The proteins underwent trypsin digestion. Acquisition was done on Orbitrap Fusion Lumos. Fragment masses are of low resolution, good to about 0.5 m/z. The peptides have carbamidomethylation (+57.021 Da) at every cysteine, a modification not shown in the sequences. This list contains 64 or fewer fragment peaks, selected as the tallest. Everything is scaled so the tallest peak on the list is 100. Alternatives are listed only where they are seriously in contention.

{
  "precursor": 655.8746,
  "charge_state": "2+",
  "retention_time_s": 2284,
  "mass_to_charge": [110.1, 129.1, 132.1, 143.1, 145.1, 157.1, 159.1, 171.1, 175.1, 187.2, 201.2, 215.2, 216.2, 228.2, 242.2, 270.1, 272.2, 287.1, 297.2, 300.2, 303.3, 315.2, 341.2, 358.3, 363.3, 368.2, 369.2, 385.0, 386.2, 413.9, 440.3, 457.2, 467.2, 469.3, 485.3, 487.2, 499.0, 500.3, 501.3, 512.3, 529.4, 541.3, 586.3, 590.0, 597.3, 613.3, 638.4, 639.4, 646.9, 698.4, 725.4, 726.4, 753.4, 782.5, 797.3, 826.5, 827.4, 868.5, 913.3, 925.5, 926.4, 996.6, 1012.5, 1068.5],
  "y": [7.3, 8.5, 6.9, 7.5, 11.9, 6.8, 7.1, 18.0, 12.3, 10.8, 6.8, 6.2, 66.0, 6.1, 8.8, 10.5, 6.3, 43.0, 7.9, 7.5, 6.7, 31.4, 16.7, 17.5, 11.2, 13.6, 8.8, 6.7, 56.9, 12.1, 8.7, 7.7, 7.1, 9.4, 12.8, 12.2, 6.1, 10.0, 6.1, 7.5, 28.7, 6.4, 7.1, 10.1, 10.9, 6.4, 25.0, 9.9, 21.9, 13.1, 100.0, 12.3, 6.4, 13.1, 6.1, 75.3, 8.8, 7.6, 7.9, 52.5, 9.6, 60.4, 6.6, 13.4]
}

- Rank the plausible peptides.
  SGAVAVTPVPERK
Match confidence: 99%

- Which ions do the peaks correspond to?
  129.1 y1-H2O | 145.1 b2 | 216.2 b3 | 287.1 a4 | 297.2 b4-H2O | 303.3 y2 | 315.2 b4 | 358.3 a5 | 363.3 y6++ | 368.2 b5-H2O | 386.2 b5 | 413.9 y7++ | 467.2 b6-H2O | 485.3 b6 | 499.0 y9++ | 512.3 y4-NH3 | 529.4 y4 | 586.3 b7 | 646.9 prec-H2O++ | 725.4 y6 | 726.4 y6 13C | 782.5 b9 | 826.5 y7 | 827.4 y7 13C | 925.5 y8 | 926.4 y8 13C | 996.6 y9

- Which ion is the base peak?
  m/z 725.4: y6, the last 6 residues (PVPERK), charge 1+.

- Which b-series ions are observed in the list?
  b2, b3, b4, b5, b6, b7 and b9.

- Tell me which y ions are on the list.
  y2, y4, y6, y7, y8 and y9.